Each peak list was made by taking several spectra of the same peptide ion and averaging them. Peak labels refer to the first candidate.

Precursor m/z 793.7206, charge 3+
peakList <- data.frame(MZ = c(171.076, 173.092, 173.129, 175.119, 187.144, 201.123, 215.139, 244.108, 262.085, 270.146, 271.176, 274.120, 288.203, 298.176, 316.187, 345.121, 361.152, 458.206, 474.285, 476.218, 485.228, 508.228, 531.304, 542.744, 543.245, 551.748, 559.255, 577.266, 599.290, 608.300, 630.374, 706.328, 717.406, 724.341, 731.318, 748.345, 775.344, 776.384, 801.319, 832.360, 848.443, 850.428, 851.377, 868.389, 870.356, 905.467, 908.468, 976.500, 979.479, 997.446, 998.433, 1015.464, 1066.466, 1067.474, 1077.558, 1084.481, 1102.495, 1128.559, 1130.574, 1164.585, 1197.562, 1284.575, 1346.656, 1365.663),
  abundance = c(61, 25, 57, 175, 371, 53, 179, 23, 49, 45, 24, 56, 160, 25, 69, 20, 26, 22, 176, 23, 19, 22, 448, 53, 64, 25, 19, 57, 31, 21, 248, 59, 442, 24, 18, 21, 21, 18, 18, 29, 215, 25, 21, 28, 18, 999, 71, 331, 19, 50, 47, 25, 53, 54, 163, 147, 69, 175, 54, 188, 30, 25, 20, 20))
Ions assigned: 175.12: y1 +R; 288.20: y2 +I; 474.29: y3 +W; 531.30: y4 +G; 630.37: y5 +V; 717.41: y6 +S; 848.44: y7 +M; 905.47: y8 +G; 976.50: y9 +A; 1077.56: y10 +T; 1164.59: y11 +S; 215.14: b2 +TL; 316.19: b3 +T; 476.22: b4 +C(cam); 577.27: b5 +T; 724.34: b6 +F; 868.39: b8 +SG; 1015.46: b9 +F; 1102.50: b10 +S; 271.18: y2-17; 776.38: y15-17^2; 298.18: b3-18; 458.21: b4-18; 559.26: b5-18; 706.33: b6-18; 997.45: b9-18; 1084.48: b10-18; 1197.56: b11-18; 187.14: a2; 173.09: internal-TA; 173.13: internal-SL-28; 201.12: internal-SL; 244.11: internal-GW; 262.09: internal-TC(cam); 361.15: internal-TAGM; 998.43: b9-18+i
Best candidate: TLTC(cam)TFSGFSLSTAGMSVGWIR (0.99)
Explained intensity: 82%

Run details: Ions fragmented via HCD.